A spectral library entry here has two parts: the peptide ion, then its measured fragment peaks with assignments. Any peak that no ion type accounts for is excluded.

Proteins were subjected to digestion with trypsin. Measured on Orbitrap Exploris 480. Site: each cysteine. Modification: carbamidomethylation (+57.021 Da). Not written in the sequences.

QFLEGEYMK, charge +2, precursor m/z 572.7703
(120.081,308)(Imm-F)  (129.102,353)(y1-H2O)  (130.086,194)(y1-NH3)  (136.076,414)(Imm-Y)  (147.113,379)(y1)  (187.071,53)(int(EG))
(215.139,99)(int(LE-CO))  (243.134,125)(int(LE))  (248.140,321)(a2)  (258.124,218)(b2-H2O)  (259.108,77)(b2-NH3)  (276.135,99)(b2)
(278.154,330)(y2)  (298.104,55)(int(EGE-H2O))  (300.155,53)(int(LEG))  (316.114,105)(int(EGE))  (350.134,194)(int(GEY))  (371.208,82)(b3-H2O)
(372.191,127)(b3-NH3)  (429.197,58)(int(LEGE))  (441.216,349)(y3)  (479.177,66)(int(EGEY))  (500.249,89)(b4-H2O)  (570.259,79)(y4)
(627.280,1000)(y5)  (686.314,576)(b6-H2O)  (738.312,385)(y6-H2O)  (756.322,926)(y6)  (849.376,468)(b7-H2O)  (869.406,849)(y7)
(980.416,95)(b8-H2O)  (1016.475,176)(y8)
Estimated confidence: 99%

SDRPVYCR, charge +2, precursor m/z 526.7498
(112.087,17)(Imm-R-NH3)  (136.076,11)(Imm-Y)  (175.119,29)(y1)  (203.067,15)(b2)  (318.123,15)(y2-NH3)  (331.172,10)(a3)
(342.141,12)(b3-NH3)  (359.167,50)(b3)  (481.186,12)(y3-NH3)  (498.212,28)(y3)  (555.288,29)(b5)  (597.280,18)(y4)
(677.308,13)(y5-NH3)  (690.356,25)(a6)  (694.333,248)(y5)  (718.351,50)(b6)  (833.406,63)(y6-NH3)  (850.387,18)(a7)
(850.434,216)(y6)  (878.382,21)(b7)  (948.436,12)(y7-NH3)  (1052.492,1000)(p)
Estimated confidence: 99%

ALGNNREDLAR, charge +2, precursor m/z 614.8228
(157.133,29)(a2)  (175.119,41)(y1)  (185.128,10)(b2)  (359.240,55)(y3)  (603.310,11)(y5)  (856.428,15)(y7-NH3)
(870.405,98)(b8)  (983.487,21)(b9)  (1026.532,13)(a10)  (1027.491,74)(y9-NH3)  (1054.526,33)(b10)  (1228.636,1000)(p)
Estimated confidence: 99%